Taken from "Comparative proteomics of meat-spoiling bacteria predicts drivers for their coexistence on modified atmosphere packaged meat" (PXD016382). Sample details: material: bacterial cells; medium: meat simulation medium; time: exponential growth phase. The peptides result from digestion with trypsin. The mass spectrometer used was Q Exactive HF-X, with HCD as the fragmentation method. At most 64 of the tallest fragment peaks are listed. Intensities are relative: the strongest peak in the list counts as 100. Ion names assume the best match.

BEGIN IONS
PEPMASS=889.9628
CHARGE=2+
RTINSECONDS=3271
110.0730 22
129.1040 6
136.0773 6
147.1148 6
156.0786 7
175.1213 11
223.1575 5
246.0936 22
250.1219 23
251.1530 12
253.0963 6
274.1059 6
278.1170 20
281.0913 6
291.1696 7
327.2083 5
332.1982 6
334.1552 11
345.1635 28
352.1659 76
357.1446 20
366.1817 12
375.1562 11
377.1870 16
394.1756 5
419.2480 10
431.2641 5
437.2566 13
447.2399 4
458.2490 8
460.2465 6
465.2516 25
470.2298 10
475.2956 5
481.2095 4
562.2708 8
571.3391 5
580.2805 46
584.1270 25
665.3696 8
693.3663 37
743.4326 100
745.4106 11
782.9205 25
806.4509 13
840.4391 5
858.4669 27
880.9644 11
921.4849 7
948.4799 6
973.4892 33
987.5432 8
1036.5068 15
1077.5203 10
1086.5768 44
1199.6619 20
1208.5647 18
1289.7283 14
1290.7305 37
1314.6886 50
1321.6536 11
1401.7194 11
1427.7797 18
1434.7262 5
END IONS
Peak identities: [(743.4326, "y6"), (352.1659, "b3"), (1314.6886, "y11"), (580.2805, "b5"), (1086.5768, "y9"), (693.3663, "b6"), (973.4892, "y8"), (858.4669, "y7"), (465.2516, "b4"), (782.9205, "y13++"), (110.0730, "immonium H"), (1199.6619, "y10"), (1427.7797, "y12"), (1036.5068, "b9"), (806.4509, "b7"), (437.2566, "a4"), (366.1817, "DHL internal"), (251.1530, "HL internal"), (175.1213, "y1"), (334.1552, "b3-H2O"), (880.9644, "p-H2O++"), (419.2480, "y3"), (562.2708, "b5-H2O"), (665.3696, "a6"), (921.4849, "b8"), (253.0963, "DH internal"), (840.4391, "y14++"), (223.1575, "HL-CO internal"), (447.2399, "b4-H2O"), (481.2095, "DHLD internal")]
Rank 1: VDHLDIIDDPNIMIR (prob. 90%)
Formula: C77H127N21O25S; Error: +4.4 ppm; Bond coverage: 11 of 14; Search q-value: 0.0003; Protein's organism: Carnobacterium maltaromaticum; Residues the ladder does not order: P10-I12, M13-I14
Another precursor seems to contribute: MNVLLMEEQTDALSGK/2 at m/z 889.95, with y1 147.1148, b2 246.0936, y3 291.1696, b3 345.1635, b4 458.2490, y5 475.2956, b5 571.3391, y9 948.4799, y10 1077.5203, y11 1208.5647, y12 1321.6536, y13 1434.7262